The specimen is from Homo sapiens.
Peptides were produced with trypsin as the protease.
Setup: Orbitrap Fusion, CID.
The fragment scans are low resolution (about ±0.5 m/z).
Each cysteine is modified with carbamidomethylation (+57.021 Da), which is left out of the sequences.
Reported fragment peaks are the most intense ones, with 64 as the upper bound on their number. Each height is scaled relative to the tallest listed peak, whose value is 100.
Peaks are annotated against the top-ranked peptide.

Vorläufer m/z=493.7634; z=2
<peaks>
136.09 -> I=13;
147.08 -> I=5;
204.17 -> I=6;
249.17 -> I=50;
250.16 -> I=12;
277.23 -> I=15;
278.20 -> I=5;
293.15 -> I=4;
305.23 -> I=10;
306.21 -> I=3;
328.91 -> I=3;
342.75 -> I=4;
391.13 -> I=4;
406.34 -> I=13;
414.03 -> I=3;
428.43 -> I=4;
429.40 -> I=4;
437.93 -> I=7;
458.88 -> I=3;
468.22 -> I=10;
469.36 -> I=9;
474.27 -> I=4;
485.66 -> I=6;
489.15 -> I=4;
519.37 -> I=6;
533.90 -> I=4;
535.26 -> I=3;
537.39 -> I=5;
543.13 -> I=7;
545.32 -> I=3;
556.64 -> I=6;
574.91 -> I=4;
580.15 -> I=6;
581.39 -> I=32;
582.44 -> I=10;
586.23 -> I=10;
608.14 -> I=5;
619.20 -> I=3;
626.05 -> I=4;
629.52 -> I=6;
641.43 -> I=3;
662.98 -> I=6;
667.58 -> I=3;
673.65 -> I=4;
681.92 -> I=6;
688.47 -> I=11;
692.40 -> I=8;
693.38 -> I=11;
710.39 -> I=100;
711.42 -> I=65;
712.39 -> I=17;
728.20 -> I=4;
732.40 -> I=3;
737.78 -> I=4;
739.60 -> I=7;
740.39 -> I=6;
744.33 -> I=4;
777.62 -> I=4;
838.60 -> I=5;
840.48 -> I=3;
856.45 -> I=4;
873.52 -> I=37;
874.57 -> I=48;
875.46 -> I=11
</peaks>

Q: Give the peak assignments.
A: 147.08 = y1, 204.17 = y2, 305.23 = y3, 468.22 = y4, 581.39 = y5, 710.39 = y6, 873.52 = y7, 277.23 = b2, 406.34 = b3, 519.37 = b4, 840.48 = b7, 692.40 = y6-H2O, 693.38 = y6-NH3, 856.45 = y7-NH3, 249.17 = a2, 136.09 = imm(Y), 582.44 = y5 isotope

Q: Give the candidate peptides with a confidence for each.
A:
1) LYELYTGK	high, 99%

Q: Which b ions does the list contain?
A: b2, b3, b4 and b7.

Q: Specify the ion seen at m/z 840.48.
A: m/z 840.48 is due to b7, that is, the first 7 residues (LYELYTG), charge 1+.

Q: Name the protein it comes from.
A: Serine/threonine-protein kinase PRP4 homolog (PRP4K, Q13523), residues 879 to 886.

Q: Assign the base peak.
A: The peak at m/z 710.39 is y6: the last 6 residues (ELYTGK), charge 1+.